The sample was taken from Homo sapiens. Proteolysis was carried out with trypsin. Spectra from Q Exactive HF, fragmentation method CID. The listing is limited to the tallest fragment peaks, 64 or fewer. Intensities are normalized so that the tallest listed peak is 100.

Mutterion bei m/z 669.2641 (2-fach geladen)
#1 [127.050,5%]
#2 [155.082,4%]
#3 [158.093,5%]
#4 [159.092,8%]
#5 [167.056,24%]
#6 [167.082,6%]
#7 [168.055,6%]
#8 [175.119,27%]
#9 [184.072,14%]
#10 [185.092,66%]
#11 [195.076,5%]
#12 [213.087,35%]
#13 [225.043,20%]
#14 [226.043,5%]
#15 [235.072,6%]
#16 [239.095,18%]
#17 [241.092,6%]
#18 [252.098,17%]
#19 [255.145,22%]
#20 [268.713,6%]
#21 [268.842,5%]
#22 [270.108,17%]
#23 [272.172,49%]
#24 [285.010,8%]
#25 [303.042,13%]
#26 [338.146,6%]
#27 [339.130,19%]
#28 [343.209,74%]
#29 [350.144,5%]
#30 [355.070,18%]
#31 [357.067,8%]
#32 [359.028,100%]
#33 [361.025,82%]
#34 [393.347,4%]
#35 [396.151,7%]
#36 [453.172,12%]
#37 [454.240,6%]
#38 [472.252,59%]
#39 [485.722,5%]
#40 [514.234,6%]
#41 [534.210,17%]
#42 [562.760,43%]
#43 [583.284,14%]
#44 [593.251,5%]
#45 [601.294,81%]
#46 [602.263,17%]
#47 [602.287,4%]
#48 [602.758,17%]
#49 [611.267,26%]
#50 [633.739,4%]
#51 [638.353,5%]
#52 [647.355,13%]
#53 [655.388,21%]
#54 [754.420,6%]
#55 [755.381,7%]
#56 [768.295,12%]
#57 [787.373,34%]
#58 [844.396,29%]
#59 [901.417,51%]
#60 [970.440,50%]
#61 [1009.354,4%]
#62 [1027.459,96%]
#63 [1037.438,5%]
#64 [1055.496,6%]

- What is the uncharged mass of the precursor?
  It comes to 1336.514 Da, via (m/z − 1.00728) × 2.

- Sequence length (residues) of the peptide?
  12 residues.

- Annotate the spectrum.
  175.119	y1
272.172	y2
343.209	y3
472.252	y4
601.294	y5
787.373	y6
844.396	y7
901.417	y8
213.087	b2
270.108	b3
158.093	y1-NH3
255.145	y2-NH3
454.240	y4-H2O
583.284	y5-H2O
970.440	y9-H3PO4
485.722	y9-H3PO4²⁺
1027.459	y10-H3PO4
514.234	y10-H3PO4²⁺
562.760	y11-H3PO4²⁺
195.076	b2-H2O
252.098	b3-H2O
339.130	b4-H3PO4
396.151	b5-H3PO4
453.172	b6-H3PO4
768.295	b8-H3PO4
185.092	a2
155.082	int PG
159.092	imm. W

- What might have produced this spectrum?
  - DPGS(+79.97)GGWEEAPR | firm